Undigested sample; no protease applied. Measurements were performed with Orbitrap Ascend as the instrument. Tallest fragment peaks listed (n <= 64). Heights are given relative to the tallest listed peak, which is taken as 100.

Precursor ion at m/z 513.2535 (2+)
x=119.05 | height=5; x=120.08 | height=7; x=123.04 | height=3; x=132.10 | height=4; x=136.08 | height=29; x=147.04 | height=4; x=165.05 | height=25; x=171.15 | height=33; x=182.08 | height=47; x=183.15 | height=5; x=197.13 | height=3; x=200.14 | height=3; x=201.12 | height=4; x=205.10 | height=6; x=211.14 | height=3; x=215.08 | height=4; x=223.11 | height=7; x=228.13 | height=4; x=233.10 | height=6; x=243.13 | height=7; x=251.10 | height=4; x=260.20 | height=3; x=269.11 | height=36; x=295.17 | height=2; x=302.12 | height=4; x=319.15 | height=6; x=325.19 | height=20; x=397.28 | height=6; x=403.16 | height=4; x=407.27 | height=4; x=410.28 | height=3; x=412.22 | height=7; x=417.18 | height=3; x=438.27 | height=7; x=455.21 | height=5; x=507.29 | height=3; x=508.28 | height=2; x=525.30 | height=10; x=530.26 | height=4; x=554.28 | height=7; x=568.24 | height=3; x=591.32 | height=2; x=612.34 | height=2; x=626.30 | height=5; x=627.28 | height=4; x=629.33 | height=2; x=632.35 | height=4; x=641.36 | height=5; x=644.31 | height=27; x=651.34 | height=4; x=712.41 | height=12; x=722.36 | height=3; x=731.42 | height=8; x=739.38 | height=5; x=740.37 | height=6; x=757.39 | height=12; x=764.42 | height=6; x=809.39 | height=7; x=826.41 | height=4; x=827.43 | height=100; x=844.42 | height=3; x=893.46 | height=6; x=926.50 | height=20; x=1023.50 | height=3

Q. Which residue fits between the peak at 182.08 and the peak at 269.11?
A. They sit 87.03 apart, and that matches serine (S) (residue mass 87.03).

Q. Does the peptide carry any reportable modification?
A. No, none.

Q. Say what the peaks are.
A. 136.08 (immonium Y), 182.08 (y1), 205.10 (a2), 215.08 (b2-H2O), 233.10 (b2), 251.10 (y2-H2O), 269.11 (y2), 302.12 (b3-H2O), 325.19 (internal PLN), 412.22 (internal SPLN), 417.18 (b4), 438.27 (internal PLNL), 525.30 (internal PLNLS), 530.26 (b5), 591.32 (y5-H2O), 626.30 (b6-H2O), 627.28 (b6-NH3), 644.31 (b6), 739.38 (b7-H2O), 740.37 (b7-NH3), 757.39 (b7), 826.41 (b8-H2O), 844.42 (b8)

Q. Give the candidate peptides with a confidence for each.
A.
1. MTSPLNLSY, 99%

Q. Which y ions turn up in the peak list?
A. y1 and y2.

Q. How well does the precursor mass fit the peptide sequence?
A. Against the calculated m/z of 513.2522, the error is +2.4 ppm.

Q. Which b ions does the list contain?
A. b2, b4, b5, b6, b7 and b8.